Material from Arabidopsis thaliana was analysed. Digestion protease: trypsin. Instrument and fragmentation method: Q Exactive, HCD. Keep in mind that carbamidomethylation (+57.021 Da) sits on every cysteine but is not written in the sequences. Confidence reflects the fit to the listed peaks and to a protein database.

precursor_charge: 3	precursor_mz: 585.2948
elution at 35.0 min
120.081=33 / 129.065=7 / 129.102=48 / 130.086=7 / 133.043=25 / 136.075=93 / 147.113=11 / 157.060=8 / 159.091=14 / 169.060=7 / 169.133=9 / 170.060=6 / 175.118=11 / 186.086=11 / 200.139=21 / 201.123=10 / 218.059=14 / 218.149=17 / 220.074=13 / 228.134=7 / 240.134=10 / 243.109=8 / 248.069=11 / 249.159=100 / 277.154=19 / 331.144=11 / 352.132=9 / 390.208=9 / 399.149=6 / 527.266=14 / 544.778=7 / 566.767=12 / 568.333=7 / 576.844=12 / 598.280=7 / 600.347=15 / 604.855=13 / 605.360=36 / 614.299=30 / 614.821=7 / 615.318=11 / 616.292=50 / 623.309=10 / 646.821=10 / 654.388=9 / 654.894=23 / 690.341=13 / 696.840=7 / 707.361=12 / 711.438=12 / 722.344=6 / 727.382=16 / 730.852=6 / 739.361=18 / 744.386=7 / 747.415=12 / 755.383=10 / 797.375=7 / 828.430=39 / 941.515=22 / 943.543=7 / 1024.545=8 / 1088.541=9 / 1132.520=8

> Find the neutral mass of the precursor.
Neutral mass: 1752.863 Da; formula: (m/z − 1.00728) × 3.

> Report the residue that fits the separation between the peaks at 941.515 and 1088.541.
A difference of 147.026 is observed; it matches methionine (M) with oxidation, residue mass 147.035.

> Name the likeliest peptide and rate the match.
YIGQGFM(ox)ITLSHTNR, very strong, 99%

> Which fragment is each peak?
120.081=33 F immonium / 129.065=7 n/a / 129.102=48 n/a / 130.086=7 n/a / 133.043=25 n/a / 136.075=93 Y immonium / 147.113=11 n/a / 157.060=8 n/a / 159.091=14 n/a / 169.060=7 n/a / 169.133=9 n/a / 170.060=6 n/a / 175.118=11 y(1) / 186.086=11 int GQ / 200.139=21 n/a / 201.123=10 int LS / 218.059=14 n/a / 218.149=17 n/a / 220.074=13 n/a / 228.134=7 n/a / 240.134=10 n/a / 243.109=8 int GQG / 248.069=11 n/a / 249.159=100 a(2) / 277.154=19 b(2) / 331.144=11 n/a / 352.132=9 int GFM(ox) / 390.208=9 y(3) / 399.149=6 n/a / 527.266=14 y(4) / 544.778=7 y(9)^2 / 566.767=12 n/a / 568.333=7 n/a / 576.844=12 n/a / 598.280=7 n/a / 600.347=15 n/a / 604.855=13 n/a / 605.360=36 n/a / 614.299=30 y(5) / 614.821=7 y(11)-64^2 / 615.318=11 n/a / 616.292=50 n/a / 623.309=10 n/a / 646.821=10 y(11)^2 / 654.388=9 n/a / 654.894=23 n/a / 690.341=13 n/a / 696.840=7 n/a / 707.361=12 y(13)-64^2 / 711.438=12 n/a / 722.344=6 n/a / 727.382=16 y(6) / 730.852=6 y(13)-17^2 / 739.361=18 y(13)^2 / 744.386=7 n/a / 747.415=12 n/a / 755.383=10 n/a / 797.375=7 n/a / 828.430=39 y(7) / 941.515=22 y(8) / 943.543=7 n/a / 1024.545=8 y(9)-64 / 1088.541=9 y(9) / 1132.520=8 n/a

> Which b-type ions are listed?
b2.

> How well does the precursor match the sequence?
Theoretical m/z 585.2945; mass error +0.5 ppm.